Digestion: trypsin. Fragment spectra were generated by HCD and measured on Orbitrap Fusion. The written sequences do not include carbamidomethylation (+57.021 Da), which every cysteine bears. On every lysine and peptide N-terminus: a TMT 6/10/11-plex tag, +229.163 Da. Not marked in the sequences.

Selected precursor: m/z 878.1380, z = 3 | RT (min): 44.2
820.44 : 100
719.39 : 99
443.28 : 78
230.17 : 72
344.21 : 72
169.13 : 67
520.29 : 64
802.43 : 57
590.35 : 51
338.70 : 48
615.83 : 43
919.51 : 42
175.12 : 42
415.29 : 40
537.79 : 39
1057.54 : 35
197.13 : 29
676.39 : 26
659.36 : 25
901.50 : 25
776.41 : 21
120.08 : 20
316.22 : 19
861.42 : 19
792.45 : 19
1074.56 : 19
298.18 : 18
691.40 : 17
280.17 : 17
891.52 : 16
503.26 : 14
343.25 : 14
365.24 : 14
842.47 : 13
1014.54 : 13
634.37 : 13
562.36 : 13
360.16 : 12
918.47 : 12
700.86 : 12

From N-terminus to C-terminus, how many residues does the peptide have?
It contains 22 residues.

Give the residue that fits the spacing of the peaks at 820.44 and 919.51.
Peak-to-peak difference 99.07; matches valine (V), residue mass 99.07.

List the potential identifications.
NVFETVPVTADGVPVSDRPFTR (prob. 99%)

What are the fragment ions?
820.44 -> b5, 719.39 -> b4, 443.28 -> b2, 230.17 -> tag ion, 344.21 -> b1, 169.13 -> VP-28 internal, 520.29 -> y4, 802.43 -> b5-18, 590.35 -> b3, 338.70 -> y5^2, 615.83 -> y11^2, 919.51 -> b6, 175.12 -> y1, 415.29 -> a2, 537.79 -> y9^2, 1057.54 -> y9-17, 197.13 -> VP internal, 676.39 -> y5, 659.36 -> y5-17, 901.50 -> b6-18, 120.08 -> imm(F), 316.22 -> a1, 861.42 -> y7-17, 792.45 -> a5, 1074.56 -> y9, 298.18 -> TVP internal, 691.40 -> a4, 280.17 -> TVP-18 internal, 891.52 -> a6, 503.26 -> y4-17, 562.36 -> a3